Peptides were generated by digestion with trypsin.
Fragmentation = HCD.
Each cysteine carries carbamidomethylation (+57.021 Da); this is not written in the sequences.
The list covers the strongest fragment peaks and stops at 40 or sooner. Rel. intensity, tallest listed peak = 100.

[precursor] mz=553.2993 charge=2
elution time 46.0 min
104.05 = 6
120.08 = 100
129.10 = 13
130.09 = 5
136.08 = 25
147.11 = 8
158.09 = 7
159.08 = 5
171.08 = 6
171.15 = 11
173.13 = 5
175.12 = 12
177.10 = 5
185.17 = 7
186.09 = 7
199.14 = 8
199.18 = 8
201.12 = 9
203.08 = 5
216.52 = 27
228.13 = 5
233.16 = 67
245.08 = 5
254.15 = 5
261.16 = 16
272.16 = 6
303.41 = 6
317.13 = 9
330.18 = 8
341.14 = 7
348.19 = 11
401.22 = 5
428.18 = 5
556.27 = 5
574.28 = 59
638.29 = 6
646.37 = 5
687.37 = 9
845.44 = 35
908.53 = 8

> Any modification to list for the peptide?
None to report.

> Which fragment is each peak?
mz,ion
120.08,immonium F
233.16,a2
574.28,y5
845.44,y8
261.16,b2
129.10,y1-18
348.19,b3
687.37,y6
201.12,LS internal
147.11,y1
330.18,b3-18
341.14,PEN internal
272.16,LSA internal
130.09,y1-17
556.27,y5-18
159.08,SA internal
428.18,PENS internal
173.13,LS-28 internal
401.22,b4-18
254.15,LSA-18 internal

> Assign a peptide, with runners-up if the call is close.
FLSALPENSK (confidence 99%)